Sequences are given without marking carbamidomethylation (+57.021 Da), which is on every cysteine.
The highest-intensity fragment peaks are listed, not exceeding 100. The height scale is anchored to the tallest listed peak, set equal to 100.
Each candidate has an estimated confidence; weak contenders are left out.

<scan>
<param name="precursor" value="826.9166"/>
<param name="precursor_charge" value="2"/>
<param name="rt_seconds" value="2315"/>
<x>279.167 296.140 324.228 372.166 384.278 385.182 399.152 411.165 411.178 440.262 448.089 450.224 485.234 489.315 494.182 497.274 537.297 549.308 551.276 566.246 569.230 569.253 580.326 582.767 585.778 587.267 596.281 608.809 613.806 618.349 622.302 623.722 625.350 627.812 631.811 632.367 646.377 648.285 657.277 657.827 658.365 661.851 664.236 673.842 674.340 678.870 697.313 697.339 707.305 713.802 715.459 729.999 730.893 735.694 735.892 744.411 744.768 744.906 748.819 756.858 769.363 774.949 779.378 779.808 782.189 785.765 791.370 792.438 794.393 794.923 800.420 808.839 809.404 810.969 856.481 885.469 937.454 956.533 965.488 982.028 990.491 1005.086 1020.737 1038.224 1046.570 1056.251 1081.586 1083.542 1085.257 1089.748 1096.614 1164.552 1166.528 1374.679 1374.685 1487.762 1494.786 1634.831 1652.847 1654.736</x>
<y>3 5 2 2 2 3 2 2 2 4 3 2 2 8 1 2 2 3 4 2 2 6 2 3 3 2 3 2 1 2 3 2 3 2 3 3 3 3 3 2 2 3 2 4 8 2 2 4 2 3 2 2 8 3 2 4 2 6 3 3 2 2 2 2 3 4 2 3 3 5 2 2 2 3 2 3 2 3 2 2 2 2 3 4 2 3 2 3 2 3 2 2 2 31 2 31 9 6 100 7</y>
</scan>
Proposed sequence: ASHDSAKPPGSEPILF
Confidence in the match: firm, 99%
Runners-up: none in contention
PTMs: none | Formula: C74H113N19O24 | Precursor error: -1.2 ppm | Matched intensity: 49% | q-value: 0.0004 | Protein: Stromal processing peptidase, chloroplastic (SPP, Q9FIH8) | Residues: 973-988 | Precursor neutral mass: 1651.819 Da | Specificity: one end was not made by the enzyme | Residues whose order the peaks leave open: A1-S2, S5-A6, P9-S11, P13-I14
Peaks accounted for: 1652.847 = prec, 1487.762 = b15, 1374.679 = b14, 1494.786 = y14, 489.315 = y4, 296.140 = b3, 697.339 = b7, 744.411 = y7-H2O, 794.393 = b8, 582.767 = b12^2, 956.533 = y9, 279.167 = y2, 622.302 = b13-H2O^2, 411.165 = b4, 618.349 = y5, 1164.552 = b12, 569.230 = b6

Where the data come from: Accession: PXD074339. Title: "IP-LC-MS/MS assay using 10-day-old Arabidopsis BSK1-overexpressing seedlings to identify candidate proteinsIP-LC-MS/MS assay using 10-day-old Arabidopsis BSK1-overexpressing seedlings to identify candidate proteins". The analysed material came from Arabidopsis thaliana. The sample: material: seedlings; time: 10 days; extract: anti-GFP immunoprecipitation. Peptides were produced with trypsin as the protease. Instrument: timsTOF Pro, CID.